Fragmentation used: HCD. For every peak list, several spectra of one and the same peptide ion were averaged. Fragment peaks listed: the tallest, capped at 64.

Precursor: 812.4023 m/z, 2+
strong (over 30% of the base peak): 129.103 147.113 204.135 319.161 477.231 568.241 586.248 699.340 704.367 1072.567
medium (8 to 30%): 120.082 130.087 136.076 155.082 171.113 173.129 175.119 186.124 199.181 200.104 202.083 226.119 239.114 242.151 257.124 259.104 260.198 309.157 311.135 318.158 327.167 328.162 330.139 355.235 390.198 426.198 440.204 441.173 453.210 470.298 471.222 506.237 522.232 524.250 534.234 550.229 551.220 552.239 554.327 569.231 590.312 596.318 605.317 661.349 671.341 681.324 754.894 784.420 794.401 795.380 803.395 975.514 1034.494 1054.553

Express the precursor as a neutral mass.
That works out to 1622.790 Da: (m/z − 1.00728) × 2.

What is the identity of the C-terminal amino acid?
Lysine (K).

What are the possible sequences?
DTPTHPNSLALSADGK
Probability: 99%

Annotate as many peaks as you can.
- 129.10: y1-H2O
- 130.09: y1-NH3
- 147.11: y1
- 186.12: y2-H2O
- 204.14: y2
- 319.16: y3
- 390.20: y4
- 477.23: y5
- 524.25: a5
- 534.23: b5-H2O
- 552.24: b5
- 590.31: y6
- 596.32: y12-H2O^2+
- 605.32: y12^2+
- 661.35: y7
- 704.37: y14^2+
- 754.89: y15^2+
- 803.40: parent-H2O^2+
- 975.51: y10
- 1034.49: b10
- 1054.55: y11-H2O
- 1072.57: y11

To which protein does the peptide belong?
Uncharacterized protein YncE (yncE, P76116), residues 311 to 326.

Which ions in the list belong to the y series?
y1, y2, y3, y4, y5, y6, y7, y10, y11, y12, y14 and y15.